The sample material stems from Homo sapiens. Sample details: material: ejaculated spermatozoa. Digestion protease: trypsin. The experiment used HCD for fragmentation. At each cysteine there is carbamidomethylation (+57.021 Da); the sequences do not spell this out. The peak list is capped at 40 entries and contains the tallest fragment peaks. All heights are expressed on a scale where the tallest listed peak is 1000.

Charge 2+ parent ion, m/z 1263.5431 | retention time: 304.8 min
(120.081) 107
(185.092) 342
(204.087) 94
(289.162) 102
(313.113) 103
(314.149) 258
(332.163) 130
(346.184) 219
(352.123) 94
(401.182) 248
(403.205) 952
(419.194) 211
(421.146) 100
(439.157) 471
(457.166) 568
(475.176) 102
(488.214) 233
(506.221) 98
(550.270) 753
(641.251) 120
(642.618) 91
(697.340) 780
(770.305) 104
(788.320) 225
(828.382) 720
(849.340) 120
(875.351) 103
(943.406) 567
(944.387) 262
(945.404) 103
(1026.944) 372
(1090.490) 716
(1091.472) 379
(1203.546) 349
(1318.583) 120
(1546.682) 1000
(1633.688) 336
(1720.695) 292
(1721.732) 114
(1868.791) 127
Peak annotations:
120.081 imm(F)
185.092 internal-SP
289.162 y3
313.113 b4-18
314.149 internal-PSF-18
332.163 internal-PSF
346.184 y4
403.205 y5
419.194 internal-SPSF
457.166 b6-18
475.176 b6
506.221 internal-PSFSS
550.270 y6
641.251 b8-18
697.340 y7
788.320 b9-18
828.382 y8
875.351 b10-18
943.406 y9
1090.490 y10
1203.546 y11
1318.583 y12
1546.682 y14
1633.688 y15
Top candidate: EGGSGSPSFSSPMDIFDMFFGGGGR (0.99)
Molecular formula: C110H156N28O37S2; Monoisotopic mass: 2525.0628 Da; Bonds covered: 13 of 24; Protein's organism: Homo sapiens; Precursor neutral mass: 2525.072 Da; Order taken from the database: E1-S6, P7-S10, P12-M13, G23-R25